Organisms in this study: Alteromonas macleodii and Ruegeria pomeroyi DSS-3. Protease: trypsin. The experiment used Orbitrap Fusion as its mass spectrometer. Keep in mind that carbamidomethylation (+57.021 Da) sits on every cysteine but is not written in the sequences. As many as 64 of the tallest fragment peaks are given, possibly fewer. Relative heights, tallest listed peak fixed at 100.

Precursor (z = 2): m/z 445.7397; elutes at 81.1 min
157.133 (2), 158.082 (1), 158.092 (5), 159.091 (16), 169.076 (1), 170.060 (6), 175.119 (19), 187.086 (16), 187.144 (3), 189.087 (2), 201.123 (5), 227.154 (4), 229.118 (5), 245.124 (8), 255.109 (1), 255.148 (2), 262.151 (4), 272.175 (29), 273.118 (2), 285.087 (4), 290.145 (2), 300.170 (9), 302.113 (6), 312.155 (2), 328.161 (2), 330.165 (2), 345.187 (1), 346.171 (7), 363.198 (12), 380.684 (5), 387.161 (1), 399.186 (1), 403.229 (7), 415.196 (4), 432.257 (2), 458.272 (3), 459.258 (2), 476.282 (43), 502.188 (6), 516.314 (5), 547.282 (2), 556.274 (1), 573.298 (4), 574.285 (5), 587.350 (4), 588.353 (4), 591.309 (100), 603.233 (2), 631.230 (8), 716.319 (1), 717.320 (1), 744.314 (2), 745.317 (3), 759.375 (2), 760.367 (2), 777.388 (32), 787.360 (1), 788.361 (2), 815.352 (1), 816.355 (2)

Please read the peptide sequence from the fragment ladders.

The neutral mass is 889.465 Da for the 2+ precursor at m/z 445.7397.

y ions read from the C-terminal end; the starting point is water plus a proton (19.018):
y1 175.119: +156.101 = R
y2 262.151: +87.032 = S
y3 363.198: +101.047 = T
y4 476.282: +113.084 = L/I
y5 591.309: +115.027 = D
y6 777.388: +186.079 = W
The whole peptide (MH+) lies 113.08 above the last y ion, matching L/I

b series from the N-terminal end, starting value H+ (1.007):
b2 300.170: +299.163 = tentatively L/I + W, order unknown
b3 415.196: +115.026 = D

It matches LWDLTSR, which is 889.466 Da by calculation. These steps cannot tell L from I.

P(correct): 99%
Identified fragments: y1-NH3 at 158.092; imm(W) at 159.091; y1 at 175.119; internal-TS at 189.087; internal-DL-CO at 201.123; internal-DL at 229.118; y2-NH3 at 245.124; y2 at 262.151; a2 at 272.175; b2 at 300.170; internal-WD at 302.113; internal-DLT-H2O at 312.155; internal-DLT at 330.165; y3-H2O at 345.187; y3-NH3 at 346.171; y3 at 363.198; y6-NH3 2+ at 380.684; b3 at 415.196; y4-H2O at 458.272; y4-NH3 at 459.258; y4 at 476.282; y5-H2O at 573.298; y5-NH3 at 574.285; y5 at 591.309; y6-H2O at 759.375; y6-NH3 at 760.367; y6 at 777.388
Apparently also in the isolation window: DRDDELAILDR [z=3] - y2 at 290.145; b3 at 387.161; y3 at 403.229; b4 at 502.188; y4 at 516.314; y5 at 587.350; b5 at 631.230; b6 at 744.314; b7 at 815.352